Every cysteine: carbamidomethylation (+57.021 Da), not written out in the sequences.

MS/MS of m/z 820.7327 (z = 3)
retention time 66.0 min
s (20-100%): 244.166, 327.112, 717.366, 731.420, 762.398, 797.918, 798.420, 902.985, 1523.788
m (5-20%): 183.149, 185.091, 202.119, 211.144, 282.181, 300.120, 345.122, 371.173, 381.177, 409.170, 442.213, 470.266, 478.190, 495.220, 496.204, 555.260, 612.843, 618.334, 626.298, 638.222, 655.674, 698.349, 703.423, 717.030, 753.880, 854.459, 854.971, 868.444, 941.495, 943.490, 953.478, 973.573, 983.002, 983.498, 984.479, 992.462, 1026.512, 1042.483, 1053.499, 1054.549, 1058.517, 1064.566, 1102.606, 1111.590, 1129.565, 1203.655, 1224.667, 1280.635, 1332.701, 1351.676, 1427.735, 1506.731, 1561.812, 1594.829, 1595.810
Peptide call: (-17.03)-QEAPSCPLAPSDLGLSRPMPEPK
Confidence: 0.99
Could also be: none
Modifications: cyclisation to pyroglutamate on the N-terminus
Chemical formula: C106H170N28O35S2
Precursor error: -2.5 ppm
Intensity explained: 70%
Backbone bonds with an ion: 13 of 22
Protein: General transcription factor II-I repeat domain-containing protein 1 (GTF2IRD1, Q9UHL9)
Precursor neutral mass: 2459.176 Da
Stretches of unproven order: Q1-A3, P7-L8, P10-D12, G14-L15, P18-M19, P20-E21, P22-K23
Annotation:
183.149  int(PL-CO)
185.091  int(PS)
211.144  int(PL)
244.166  y2
282.181  int(PLA)
300.120  int(PSD)
327.112  int(PSC-H2O)
345.122  int(PSC)
371.173  int(CPL)
381.177  a4
409.170  b4
442.213  int(CPLA)
470.266  y4
478.190  b5-H2O
496.204  b5
555.260  int(PSCPL)
612.843  y11^2
626.298  int(PSCPLA)
638.222  b6-H2O
698.349  y6
717.030  y20^3
717.366  y20^3 iso1
753.880  y14-NH3^2
762.398  y14^2
797.918  y15^2
798.420  y15^2 iso1
854.459  y7
902.985  y17^2
941.495  y8
983.002  y18^2
983.498  y18^2 iso1
1026.512  y19^2
1111.590  y10
1224.667  y11
1523.788  y14
1594.829  y15

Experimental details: The sample originates from Homo sapiens. Protein digestion was performed with trypsin. MS2 fragmentation method: HCD.